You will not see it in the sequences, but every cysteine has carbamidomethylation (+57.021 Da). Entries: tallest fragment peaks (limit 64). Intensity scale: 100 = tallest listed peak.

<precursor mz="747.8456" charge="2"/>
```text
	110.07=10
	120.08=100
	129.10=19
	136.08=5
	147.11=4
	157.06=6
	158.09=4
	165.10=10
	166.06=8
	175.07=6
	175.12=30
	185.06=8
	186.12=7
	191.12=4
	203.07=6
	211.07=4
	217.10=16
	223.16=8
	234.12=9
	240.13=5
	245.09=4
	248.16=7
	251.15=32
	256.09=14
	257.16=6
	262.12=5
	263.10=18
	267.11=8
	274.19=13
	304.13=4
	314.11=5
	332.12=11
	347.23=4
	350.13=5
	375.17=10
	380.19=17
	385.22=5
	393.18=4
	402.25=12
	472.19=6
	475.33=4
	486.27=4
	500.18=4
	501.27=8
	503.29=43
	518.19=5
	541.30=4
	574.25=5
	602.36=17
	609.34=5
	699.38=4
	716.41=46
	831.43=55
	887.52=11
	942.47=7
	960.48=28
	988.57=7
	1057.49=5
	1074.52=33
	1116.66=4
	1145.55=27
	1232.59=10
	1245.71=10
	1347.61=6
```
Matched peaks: 175.12 y1, 274.19 y2, 402.25 y3, 503.29 y4, 602.36 y5, 716.41 y6, 831.43 y7, 960.48 y8, 1074.52 y9, 1145.55 y10, 1232.59 y11, 1347.61 y12, 263.10 b2, 350.13 b3, 158.09 y1-NH3, 257.16 y2-NH3, 385.22 y3-NH3, 486.27 y4-NH3, 699.38 y6-NH3, 942.47 y8-H2O, 1057.49 y9-NH3, 245.09 b2-H2O, 332.12 b3-H2O, 518.19 b5-NH3, 175.07 internal N(deam)S-CO, 185.06 internal N(deam)S-H2O, 203.07 internal N(deam)S, 120.08 immonium F
Top hit: FN(deam)SANEDNVTQVR, 99%
Elemental formula: C61H95N19O25
Calculated monoisotopic mass: 1493.6747 Da
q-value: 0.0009
Protein: Catalase (Cat, P24270)
Residues: 432-444
Stretches of unproven order: none

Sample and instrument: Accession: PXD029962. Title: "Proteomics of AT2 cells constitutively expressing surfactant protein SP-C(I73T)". Sample species: Mus musculus. Proteomic comparison of isolated lung alveolar type 2 cells from postnatal day 21 mice. Mice carry the surfactant protein C I73T knock-in mutation, with or without AT2-specific Emc3 deletion, and are compared with controls. The aim is to see how Emc3 loss changes the proteome altered by the mutation. Sample details: strain: C57BL/6J; material: isolated lung alveolar type 2 cells; genotype: Sftpc I73T knock-in with Emc3 deletion in AT2 cells (I73T/CreERT;Emc3 flox/flox). Cleaved with trypsin. Which instrument and fragmentation? Q Exactive HF and HCD.